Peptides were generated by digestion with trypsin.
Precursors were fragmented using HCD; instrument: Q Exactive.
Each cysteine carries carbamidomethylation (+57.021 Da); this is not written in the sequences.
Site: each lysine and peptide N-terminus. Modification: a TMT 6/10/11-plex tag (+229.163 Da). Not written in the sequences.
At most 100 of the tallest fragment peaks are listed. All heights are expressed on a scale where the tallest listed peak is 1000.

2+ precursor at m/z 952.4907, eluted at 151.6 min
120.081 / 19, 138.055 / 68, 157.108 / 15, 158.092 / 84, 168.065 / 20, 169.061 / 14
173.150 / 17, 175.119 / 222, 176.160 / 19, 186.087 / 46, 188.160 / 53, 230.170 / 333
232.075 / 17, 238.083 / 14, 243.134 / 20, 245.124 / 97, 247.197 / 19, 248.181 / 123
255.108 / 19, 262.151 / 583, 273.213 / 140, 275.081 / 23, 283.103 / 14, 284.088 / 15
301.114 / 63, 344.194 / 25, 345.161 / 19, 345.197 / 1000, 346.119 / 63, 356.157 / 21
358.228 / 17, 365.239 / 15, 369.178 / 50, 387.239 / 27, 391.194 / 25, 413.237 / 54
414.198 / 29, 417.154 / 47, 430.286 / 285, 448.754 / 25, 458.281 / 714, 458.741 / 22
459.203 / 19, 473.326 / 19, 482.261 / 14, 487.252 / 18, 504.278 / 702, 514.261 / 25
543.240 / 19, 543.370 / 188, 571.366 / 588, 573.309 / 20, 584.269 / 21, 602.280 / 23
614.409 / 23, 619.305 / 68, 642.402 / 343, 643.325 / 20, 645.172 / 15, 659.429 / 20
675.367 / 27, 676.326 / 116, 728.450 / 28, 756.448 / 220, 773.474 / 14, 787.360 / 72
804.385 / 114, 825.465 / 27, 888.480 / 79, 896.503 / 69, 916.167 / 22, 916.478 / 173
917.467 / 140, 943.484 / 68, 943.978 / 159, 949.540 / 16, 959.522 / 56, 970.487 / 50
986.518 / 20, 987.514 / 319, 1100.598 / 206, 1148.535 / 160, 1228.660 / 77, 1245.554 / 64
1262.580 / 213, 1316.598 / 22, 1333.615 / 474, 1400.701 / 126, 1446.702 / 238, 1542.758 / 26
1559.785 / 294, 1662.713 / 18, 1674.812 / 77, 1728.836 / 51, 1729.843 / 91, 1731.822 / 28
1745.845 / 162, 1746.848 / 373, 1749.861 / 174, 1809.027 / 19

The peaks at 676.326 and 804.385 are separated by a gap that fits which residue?
The two peaks differ by 128.059; this matches glutamine (Q), residue mass 128.059.

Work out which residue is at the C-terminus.
The residue is arginine (R).

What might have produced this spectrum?
DLLANCAIQGDLESR - 99%

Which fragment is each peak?
175.12  y1
262.15  y2
391.19  y3
504.28  y4
619.31  y5
676.33  y6
804.39  y7
917.47  y8
1148.54  y10
1262.58  y11
1333.62  y12
1446.70  y13
1559.79  y14
345.20  b1
458.28  b2
571.37  b3
642.40  b4
756.45  b5
916.48  b6
987.51  b7
1100.60  b8
1228.66  b9
1400.70  b11
157.11  y1-H2O
158.09  y1-NH3
245.12  y2-NH3
487.25  y4-NH3
602.28  y5-NH3
787.36  y7-NH3
1245.55  y11-NH3
1316.60  y12-NH3
1542.76  y14-NH3
970.49  b7-NH3
430.29  a2
543.37  a3
614.41  a4
728.45  a5
888.48  a6
959.52  a7
943.48  p-H2O++
943.98  p-NH3++
186.09  AN internal
232.08  CA internal
243.13  LE internal
275.08  NC internal
301.11  QGD internal
345.16  CAI internal
346.12  ANC internal
414.20  IQGD internal
417.15  ANCA internal
459.20  LANC internal
230.17  cleaved tag